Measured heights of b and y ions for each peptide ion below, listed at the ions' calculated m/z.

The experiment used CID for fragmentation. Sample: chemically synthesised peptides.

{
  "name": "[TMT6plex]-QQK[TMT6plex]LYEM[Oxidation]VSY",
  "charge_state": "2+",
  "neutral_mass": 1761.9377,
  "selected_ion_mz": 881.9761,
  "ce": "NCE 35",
  "peak_mz": [791.4392, 747.9232, 698.3890, 624.8713, 560.3500, 956.6293, 1119.6926, 843.5453, 1248.7352, 358.2288, 807.3229, 486.2874, 1405.7235, 644.2596, 1277.6649, 269.1132, 515.2170, 920.4070, 1395.7706, 703.3654],
  "RelativeIntensity": [999, 939, 839, 609, 140, 140, 130, 120, 110, 60, 50, 40, 40, 30, 30, 20, 20, 20, 20, 10],
  "ion": ["b9++", "b8++", "b7++", "b6++", "b5++", "b4", "b5", "b3", "b6", "b1", "y6", "b2", "y9", "y5", "y8", "y2", "y4", "y7", "b7", "y9++"]
}

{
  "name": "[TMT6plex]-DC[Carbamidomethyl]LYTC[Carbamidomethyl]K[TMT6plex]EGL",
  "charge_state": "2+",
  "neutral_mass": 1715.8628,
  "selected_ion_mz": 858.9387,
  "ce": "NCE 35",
  "peak_mz": [764.8806, 793.3914, 936.5022, 700.3594, 1099.5656, 781.3752, 1372.6802, 618.3119, 835.4545, 345.1971, 505.2278, 686.8438, 675.4238, 1212.6495, 882.4229, 1042.4535, 606.8284],
  "RelativeIntensity": [999, 380, 370, 350, 340, 330, 260, 230, 230, 210, 210, 190, 120, 120, 100, 60, 10],
  "ion": ["b8++", "b9++", "y6", "b7++", "y7", "b4", "y9", "b3", "y5", "b1", "b2", "y9++", "y4", "y8", "b5", "b6", "y8++"]
}

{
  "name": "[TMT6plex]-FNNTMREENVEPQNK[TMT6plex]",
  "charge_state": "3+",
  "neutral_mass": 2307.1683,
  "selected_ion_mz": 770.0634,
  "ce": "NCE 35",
  "peak_mz": [797.3801, 715.4300, 626.3031, 732.8588, 966.9572, 490.3187, 358.2186, 844.4726, 683.3246, 1057.5840, 845.9064, 376.2757, 837.4127, 909.9357, 1593.7529, 377.2386, 491.2816, 561.7818, 618.3773, 497.2605, 706.3721, 943.5410, 605.3245, 852.4329, 736.3887, 1315.6691, 1464.7103, 1186.6266, 1251.5989, 1365.6418],
  "RelativeIntensity": [999, 859, 250, 210, 130, 120, 100, 90, 80, 80, 70, 60, 60, 60, 60, 50, 50, 50, 50, 40, 40, 40, 30, 30, 20, 20, 20, 10, 10, 10],
  "ion": ["b11++", "y4", "b8++", "b10++", "b14++", "y2", "y4++", "y5", "b9++", "y7", "b12++", "y1", "b5", "b13++", "b11", "b1", "b2", "b7++", "y3", "b6++", "b4", "y6", "b3", "y12++", "y10++", "y9", "b10", "y8", "b8", "b9"]
}

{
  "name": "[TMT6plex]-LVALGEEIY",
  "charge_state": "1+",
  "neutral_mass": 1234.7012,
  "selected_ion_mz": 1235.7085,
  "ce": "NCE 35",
  "peak_mz": [941.5505, 1054.6345, 812.5079, 626.4438, 513.3598, 442.3227, 683.4653],
  "RelativeIntensity": [999, 869, 310, 220, 170, 150, 110],
  "ion": ["b7", "b8", "b6", "b4", "b3", "b2", "b5"]
}

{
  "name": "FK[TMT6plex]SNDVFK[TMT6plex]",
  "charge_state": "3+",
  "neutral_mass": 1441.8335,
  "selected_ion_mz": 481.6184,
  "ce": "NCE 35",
  "peak_mz": [523.3442, 460.7556, 376.2757, 411.2214, 534.2898, 469.7609, 622.4125, 505.3336, 311.7099, 353.7079, 592.3656, 737.4395, 262.1757, 706.4086, 821.4355, 369.2234, 426.2448],
  "RelativeIntensity": [999, 929, 270, 250, 130, 120, 110, 90, 40, 40, 30, 30, 20, 20, 20, 10, 10],
  "ion": ["y2", "b6++", "y1", "b5++", "b7++", "y6++", "y3", "b2", "y3++", "b4++", "b3", "y4", "y2++", "b4", "b5", "y4++", "y5++"]
}

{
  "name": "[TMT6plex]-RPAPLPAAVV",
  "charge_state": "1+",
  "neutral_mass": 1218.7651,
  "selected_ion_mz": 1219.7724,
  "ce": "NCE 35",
  "peak_mz": [1102.6935, 834.5084, 1003.6250, 764.4980, 932.5879, 386.2713, 666.4185, 456.2816, 554.3612, 737.4556, 651.4139, 483.3241, 861.5508],
  "RelativeIntensity": [999, 370, 210, 150, 150, 130, 130, 110, 50, 40, 30, 20, 20],
  "ion": ["b9", "y9", "b8", "b5", "b7", "b1", "y7", "y5", "b3", "y8", "b4", "b2", "b6"]
}

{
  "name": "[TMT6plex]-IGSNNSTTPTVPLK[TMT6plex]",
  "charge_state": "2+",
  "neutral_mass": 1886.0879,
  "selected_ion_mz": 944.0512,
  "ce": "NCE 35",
  "peak_mz": [586.4125, 1301.6898, 883.5814, 376.2757, 1004.5210, 343.2543, 586.8580, 1202.6215, 903.4733, 685.4810, 1511.8267, 715.3936, 802.4257, 1172.7089, 1544.8481, 489.3598, 772.9277, 984.6291, 487.3078, 601.3507, 786.5287, 1286.7517, 400.2757, 700.9009, 744.4170, 1085.6768, 643.8795, 543.3420, 1400.7947, 1487.8267, 1101.5737, 1398.7427],
  "RelativeIntensity": [999, 529, 370, 320, 290, 260, 240, 180, 150, 130, 120, 80, 80, 80, 80, 70, 70, 70, 60, 60, 50, 50, 40, 40, 40, 40, 30, 20, 20, 20, 10, 10],
  "ion": ["y3", "b11", "y6", "y1", "b8", "b1", "y9++", "b10", "b7", "y4", "b13", "b5", "b6", "y9", "y13", "y2", "y13++", "y7", "b3", "b4", "y5", "y10", "b2", "y11++", "y12++", "y8", "y10++", "y8++", "y11", "y12", "b9", "b12"]
}

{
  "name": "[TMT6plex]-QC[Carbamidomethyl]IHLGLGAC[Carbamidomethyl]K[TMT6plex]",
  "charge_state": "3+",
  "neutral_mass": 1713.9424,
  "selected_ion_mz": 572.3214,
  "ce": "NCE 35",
  "peak_mz": [469.7576, 664.3650, 384.7048, 526.2996, 554.8104, 834.4705, 536.3064, 631.3435, 590.3289, 768.4024, 607.3435, 441.2469, 376.2757, 777.4490, 670.3442, 474.2809, 518.2595, 947.5546, 542.8104, 389.2281, 268.6568, 679.3677, 881.4865, 417.7389, 358.2288, 599.3524, 938.5079],
  "RelativeIntensity": [999, 799, 699, 579, 559, 450, 440, 310, 280, 260, 240, 230, 190, 150, 120, 110, 90, 90, 80, 40, 30, 30, 30, 20, 10, 10, 10],
  "ion": ["b6++", "y4", "b4++", "b7++", "b8++", "y6", "y2", "b3", "b9++", "b4", "y3", "b5++", "y1", "y5", "b10++", "y7++", "b2", "y7", "y8++", "y5++", "y2++", "y10++", "b5", "y6++", "b1", "y9++", "b6"]
}

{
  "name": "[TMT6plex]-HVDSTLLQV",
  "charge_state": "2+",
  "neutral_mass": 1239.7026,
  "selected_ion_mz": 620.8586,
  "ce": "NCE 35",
  "peak_mz": [562.3191, 498.2898, 995.5723, 441.7478, 882.4882, 246.1448, 359.2289, 385.2057, 573.3607, 581.3245, 769.4042, 466.2975, 472.3130],
  "RelativeIntensity": [999, 260, 250, 170, 130, 50, 40, 20, 20, 20, 20, 10, 10],
  "ion": ["b8++", "b7++", "b7", "b6++", "b6", "y2", "y3", "b5++", "y5", "b3", "b5", "b2", "y4"]
}

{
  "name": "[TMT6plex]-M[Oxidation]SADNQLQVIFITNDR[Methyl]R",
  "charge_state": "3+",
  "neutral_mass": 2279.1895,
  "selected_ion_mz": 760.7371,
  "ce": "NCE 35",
  "peak_mz": [675.3533, 815.9548, 345.2357, 650.3017, 1053.5461, 892.4032, 1345.6984, 952.5029, 535.2748, 1232.6143, 230.6350, 1005.4872, 1048.5898, 574.3056, 873.4683, 908.9869, 1133.5459, 377.2056, 638.3621, 935.5057, 694.9041, 788.4373, 1935.9684, 464.2376, 468.2565, 287.6564, 764.3446, 1275.7168, 1492.7667],
  "RelativeIntensity": [999, 759, 490, 180, 170, 150, 110, 80, 70, 70, 60, 60, 60, 50, 50, 50, 50, 40, 40, 40, 30, 30, 30, 20, 20, 10, 10, 10, 10],
  "ion": ["y5", "y13++", "y2", "b4", "b16++", "b6", "b10", "y16++", "b3", "b9", "y3++", "b7", "y8", "y4", "y14++", "y15++", "b8", "b1", "y10++", "y7", "y11++", "y6", "b15", "b2", "y7++", "y4++", "b5", "y10", "b11"]
}

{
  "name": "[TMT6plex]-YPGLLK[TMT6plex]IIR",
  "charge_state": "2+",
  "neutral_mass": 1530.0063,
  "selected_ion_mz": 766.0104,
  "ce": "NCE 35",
  "peak_mz": [1138.7874, 569.8973, 393.2336, 1356.9019, 622.4125, 678.9546, 1130.7338, 565.8705, 660.3918, 871.6290, 1041.7346, 547.3077, 1243.8179, 401.2871, 758.5450, 984.7131],
  "RelativeIntensity": [999, 410, 340, 130, 70, 70, 70, 40, 40, 40, 40, 30, 30, 20, 20, 10],
  "ion": ["y8", "y8++", "b1", "b8", "b7++", "b8++", "b6", "b6++", "b4", "y5", "y7", "b3", "b7", "y3", "y4", "y6"]
}

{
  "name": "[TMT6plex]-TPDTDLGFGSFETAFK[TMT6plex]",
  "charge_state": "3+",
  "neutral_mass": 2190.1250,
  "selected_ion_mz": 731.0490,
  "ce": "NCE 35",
  "peak_mz": [523.3442, 376.2757, 594.3813, 543.2976, 695.4290, 1076.5461, 716.8873, 824.4716, 872.4563, 929.4777, 1220.5996, 331.2179, 412.7394, 529.7896, 759.3722, 930.9645, 1133.5676, 644.3453, 660.3453, 971.5400],
  "RelativeIntensity": [999, 320, 189, 170, 170, 113, 94, 94, 94, 75, 57, 38, 38, 38, 38, 38, 38, 19, 19, 19],
  "ion": ["y2", "y1", "y3", "b3", "y4", "b8", "y11++", "y5", "b6", "b7", "b10", "b1", "y5++", "y7++", "b5", "y15++", "b9", "b4", "y10++", "y6"]
}

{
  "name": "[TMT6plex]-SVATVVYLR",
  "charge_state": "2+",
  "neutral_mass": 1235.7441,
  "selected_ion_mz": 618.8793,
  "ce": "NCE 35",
  "peak_mz": [786.4922, 687.4238, 949.5556, 821.4880, 920.5564, 588.3555, 317.2022, 1062.6396, 416.2707, 750.4509, 487.3078, 451.2664, 550.3348, 649.4032, 175.1190, 288.2030],
  "RelativeIntensity": [999, 669, 579, 450, 340, 270, 260, 250, 210, 210, 180, 90, 90, 80, 60, 40],
  "ion": ["b6", "b5", "b7", "y7", "y8", "b4", "b1", "b8", "b2", "y6", "b3", "y3", "y4", "y5", "y1", "y2"]
}